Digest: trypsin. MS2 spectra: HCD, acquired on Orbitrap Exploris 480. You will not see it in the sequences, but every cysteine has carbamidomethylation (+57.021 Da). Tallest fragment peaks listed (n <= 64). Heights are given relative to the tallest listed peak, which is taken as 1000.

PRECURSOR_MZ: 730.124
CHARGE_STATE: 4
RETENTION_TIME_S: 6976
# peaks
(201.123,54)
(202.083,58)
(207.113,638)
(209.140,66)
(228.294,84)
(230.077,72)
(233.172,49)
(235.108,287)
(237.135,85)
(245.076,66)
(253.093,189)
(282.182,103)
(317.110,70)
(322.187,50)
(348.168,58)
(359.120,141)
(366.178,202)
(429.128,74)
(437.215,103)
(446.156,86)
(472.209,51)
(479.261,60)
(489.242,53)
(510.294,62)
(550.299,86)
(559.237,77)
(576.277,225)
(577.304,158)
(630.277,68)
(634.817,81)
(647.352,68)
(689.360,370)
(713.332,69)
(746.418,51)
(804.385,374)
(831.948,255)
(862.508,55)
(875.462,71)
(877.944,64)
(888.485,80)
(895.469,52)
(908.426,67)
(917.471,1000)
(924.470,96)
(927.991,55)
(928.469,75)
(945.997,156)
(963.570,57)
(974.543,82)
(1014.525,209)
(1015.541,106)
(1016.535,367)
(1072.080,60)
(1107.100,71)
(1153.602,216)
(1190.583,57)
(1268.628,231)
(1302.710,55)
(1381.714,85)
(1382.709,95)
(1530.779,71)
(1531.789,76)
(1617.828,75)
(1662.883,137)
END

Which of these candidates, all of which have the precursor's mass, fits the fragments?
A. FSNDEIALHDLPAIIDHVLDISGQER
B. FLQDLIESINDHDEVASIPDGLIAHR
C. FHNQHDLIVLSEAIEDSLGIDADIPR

Candidate A.

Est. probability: 99%
Ions assigned: {"int IS": 201.12, "int SN": 202.08, "a2": 207.11, "int HV-CO": 209.14, "int ND": 230.08, "b2": 235.11, "int HV": 237.14, "int DE": 245.08, "int HD": 253.09, "int LPA": 282.18, "int SND": 317.11, "int ALH": 322.19, "int NDE": 359.12, "int LHD": 366.18, "int ALHD": 437.22, "int SNDE": 446.16, "y4-NH3": 472.21, "int LHDL": 479.26, "y4": 489.24, "int PAIID": 510.29, "y5": 576.28, "y10²⁺": 577.30, "y11²⁺": 634.82, "int PAIIDH": 647.35, "y6": 689.36, "y7": 804.39, "y15²⁺": 831.95, "y16²⁺": 888.49, "y8": 917.47, "y17²⁺": 946.00, "y18²⁺": 1014.53, "y9": 1016.54, "y10": 1153.60, "y11": 1268.63, "y12": 1381.71, "y12 isotope": 1382.71, "y15": 1662.88}